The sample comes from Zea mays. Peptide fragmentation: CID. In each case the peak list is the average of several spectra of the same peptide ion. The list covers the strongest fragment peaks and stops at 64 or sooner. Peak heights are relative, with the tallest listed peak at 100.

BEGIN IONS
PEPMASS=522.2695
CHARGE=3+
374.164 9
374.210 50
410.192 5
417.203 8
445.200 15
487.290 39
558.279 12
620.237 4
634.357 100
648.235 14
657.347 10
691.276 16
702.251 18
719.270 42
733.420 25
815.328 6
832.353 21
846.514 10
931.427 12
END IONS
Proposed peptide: NC(+57.02)PEFALVFLGAAR [90%]
Elemental formula: C71H109N19O19S | Bonds covered: 6 of 13
Fragment ions: [(374.164, "int(PEF)"), (374.210, "y4"), (445.200, "int(PEFA)"), (487.290, "y5"), (558.279, "int(PEFAL)"), (620.237, "a5"), (634.357, "y6"), (648.235, "b5"), (657.347, "int(PEFALV)"), (691.276, "a6"), (702.251, "b6-17"), (719.270, "b6"), (733.420, "y7"), (815.328, "b7-17"), (832.353, "b7"), (846.514, "y8"), (931.427, "b8")]